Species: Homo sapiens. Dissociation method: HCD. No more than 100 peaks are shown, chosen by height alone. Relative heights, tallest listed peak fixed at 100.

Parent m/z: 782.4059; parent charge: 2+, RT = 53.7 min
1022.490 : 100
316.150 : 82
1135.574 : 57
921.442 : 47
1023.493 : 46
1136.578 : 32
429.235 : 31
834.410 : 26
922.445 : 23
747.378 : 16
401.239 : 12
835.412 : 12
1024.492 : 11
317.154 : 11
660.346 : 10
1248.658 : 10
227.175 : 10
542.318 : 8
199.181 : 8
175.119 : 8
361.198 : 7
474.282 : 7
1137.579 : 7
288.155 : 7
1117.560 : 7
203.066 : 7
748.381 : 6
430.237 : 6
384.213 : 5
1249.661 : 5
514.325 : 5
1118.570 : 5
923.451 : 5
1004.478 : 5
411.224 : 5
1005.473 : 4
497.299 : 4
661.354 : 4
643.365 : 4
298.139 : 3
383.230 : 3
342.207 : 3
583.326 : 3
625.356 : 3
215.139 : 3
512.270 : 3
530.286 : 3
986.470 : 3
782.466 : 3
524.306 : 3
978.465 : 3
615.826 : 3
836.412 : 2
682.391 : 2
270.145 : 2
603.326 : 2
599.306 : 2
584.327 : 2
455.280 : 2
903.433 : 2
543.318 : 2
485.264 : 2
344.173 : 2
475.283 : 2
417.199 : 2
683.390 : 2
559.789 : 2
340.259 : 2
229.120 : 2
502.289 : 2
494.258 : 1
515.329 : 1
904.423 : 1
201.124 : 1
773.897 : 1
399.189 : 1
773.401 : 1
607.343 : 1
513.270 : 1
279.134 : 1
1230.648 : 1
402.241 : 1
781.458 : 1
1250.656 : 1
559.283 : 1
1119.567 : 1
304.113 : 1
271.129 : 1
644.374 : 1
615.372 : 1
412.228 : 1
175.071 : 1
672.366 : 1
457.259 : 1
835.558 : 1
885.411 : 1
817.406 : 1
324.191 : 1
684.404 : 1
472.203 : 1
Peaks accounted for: 175.119 = y1 | 361.198 = y2 | 474.282 = y3 | 603.326 = y4 | 660.346 = y5 | 747.378 = y6 | 834.410 = y7 | 921.442 = y8 | 1022.490 = y9 | 1135.574 = y10 | 1248.658 = y11 | 203.066 = b2 | 316.150 = b3 | 429.235 = b4 | 542.318 = b5 | 643.365 = b6 | 344.173 = y2-NH3 | 457.259 = y3-NH3 | 903.433 = y8-H2O | 904.423 = y8-NH3 | 1004.478 = y9-H2O | 1117.560 = y10-H2O | 559.283 = y10-H2O^2 | 1230.648 = y11-H2O | 615.826 = y11-H2O^2 | 672.366 = y12-H2O^2 | 298.139 = b3-H2O | 411.224 = b4-H2O | 524.306 = b5-H2O | 625.356 = b6-H2O | 175.071 = a2 | 288.155 = a3 | 401.239 = a4 | 514.325 = a5 | 615.372 = a6 | 773.401 = parent-H2O^2 | 773.897 = parent-NH3^2 | 199.181 = int LL-CO | 201.124 = int DL-CO | 215.139 = int LT | 227.175 = int LL | 229.120 = int DL | 340.259 = int LLL | 317.154 = b3 iso1 | 402.241 = a4 iso1 | 412.228 = b4-H2O iso1 | 430.237 = b4 iso1 | 475.283 = y3 iso1 | 515.329 = a5 iso1 | 543.318 = b5 iso1 | 644.374 = b6 iso1 | 661.354 = y5 iso1 | 748.381 = y6 iso1 | 835.412 = y7 iso1 | 836.412 = y7 iso2 | 922.445 = y8 iso1 | 923.451 = y8 iso2 | 1005.473 = y9-H2O iso1 | 1023.493 = y9 iso1 | 1024.492 = y9 iso2 | 1118.570 = y10-H2O iso1 | 1119.567 = y10-H2O iso2 | 1136.578 = y10 iso1 | 1137.579 = y10 iso2 | 1249.661 = y11 iso1 | 1250.656 = y11 iso2
Peptide matches:
1. SDLLLTSSSGELWR (high, 99%)
Mods: none
Molecular formula: C68H110N18O24
Precursor mass error: +2.1 ppm
Intensity explained: 91%
Cleavages seen: 12 of 13
Neutral mass: 1562.797 Da
Residues the ladder does not order: S1-D2